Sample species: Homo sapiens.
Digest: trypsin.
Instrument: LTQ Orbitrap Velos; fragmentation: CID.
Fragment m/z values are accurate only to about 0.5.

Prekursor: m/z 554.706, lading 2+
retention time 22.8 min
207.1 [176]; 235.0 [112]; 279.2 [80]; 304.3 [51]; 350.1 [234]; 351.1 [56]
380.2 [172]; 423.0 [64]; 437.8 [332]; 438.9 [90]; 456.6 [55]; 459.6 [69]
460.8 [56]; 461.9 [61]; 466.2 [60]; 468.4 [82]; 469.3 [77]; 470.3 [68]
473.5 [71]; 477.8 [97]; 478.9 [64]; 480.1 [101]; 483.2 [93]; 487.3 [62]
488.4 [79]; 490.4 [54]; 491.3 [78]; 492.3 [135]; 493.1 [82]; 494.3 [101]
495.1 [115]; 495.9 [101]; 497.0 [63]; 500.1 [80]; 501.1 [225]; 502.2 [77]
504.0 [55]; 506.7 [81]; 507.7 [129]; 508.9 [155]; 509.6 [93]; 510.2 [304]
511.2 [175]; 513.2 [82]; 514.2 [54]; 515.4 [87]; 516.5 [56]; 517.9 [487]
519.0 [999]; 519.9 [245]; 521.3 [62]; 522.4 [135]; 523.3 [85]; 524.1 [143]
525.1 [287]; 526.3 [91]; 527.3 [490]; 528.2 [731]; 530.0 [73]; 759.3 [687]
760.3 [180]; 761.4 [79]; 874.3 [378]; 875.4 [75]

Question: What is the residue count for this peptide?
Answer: 8 residues.

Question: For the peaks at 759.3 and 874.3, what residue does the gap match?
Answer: Here the gap is 115.0, a match for aspartate (D) with its residue mass of 115.0.

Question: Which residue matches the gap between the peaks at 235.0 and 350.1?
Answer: Difference 115.1, in line with aspartate (D) (residue mass 115.0).

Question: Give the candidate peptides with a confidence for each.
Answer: AYDPDY[Phospho]ER
Confidence in the match: probable

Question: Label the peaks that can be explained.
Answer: a2 at 207.1; b2 at 235.0; y2 at 304.3; b3 at 350.1; b3 M+1 at 351.1; y5^2+ at 380.2; y6^2+ at 437.8; y7^2+ at 519.0; y5 at 759.3; y5 M+1 at 760.3; y6 at 874.3; y6 M+1 at 875.4

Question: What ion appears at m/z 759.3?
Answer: The signal at m/z 759.3 is annotated y5: the last 5 residues (PDYER), charge 1+.

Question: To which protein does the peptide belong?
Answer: Tight junction protein 2 (TJP2, Q9UDY2), residues 256 to 263.

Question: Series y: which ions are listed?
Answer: y2, y5, y6 and y7.